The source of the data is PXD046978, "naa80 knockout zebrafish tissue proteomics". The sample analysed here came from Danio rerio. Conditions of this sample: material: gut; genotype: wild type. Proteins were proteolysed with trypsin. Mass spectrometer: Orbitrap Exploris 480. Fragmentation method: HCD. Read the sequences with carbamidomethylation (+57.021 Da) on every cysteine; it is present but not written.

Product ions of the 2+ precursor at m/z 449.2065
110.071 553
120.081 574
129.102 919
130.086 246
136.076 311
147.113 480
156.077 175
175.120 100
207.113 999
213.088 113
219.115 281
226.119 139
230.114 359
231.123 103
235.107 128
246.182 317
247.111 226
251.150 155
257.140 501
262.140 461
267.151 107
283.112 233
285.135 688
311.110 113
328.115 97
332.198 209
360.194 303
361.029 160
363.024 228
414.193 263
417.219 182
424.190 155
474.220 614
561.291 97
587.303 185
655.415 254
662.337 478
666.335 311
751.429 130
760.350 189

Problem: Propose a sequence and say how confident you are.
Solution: M(ox)YLPDDK [fairly high]

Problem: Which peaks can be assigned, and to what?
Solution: 129.102 -> y1-H2O, 130.086 -> y1-NH3, 136.076 -> imm Y, 147.113 -> y1, 262.140 -> y2, 283.112 -> a2, 311.110 -> b2, 328.115 -> int(PDD), 360.194 -> b3-CH4SO, 424.190 -> b3, 474.220 -> y4, 587.303 -> y5

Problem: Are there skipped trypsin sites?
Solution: No missed cleavages.

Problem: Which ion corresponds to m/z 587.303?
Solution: At m/z 587.303: y5, corresponding to the last 5 residues (LPDDK), charge 1+.

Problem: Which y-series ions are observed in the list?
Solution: y1, y2, y4 and y5.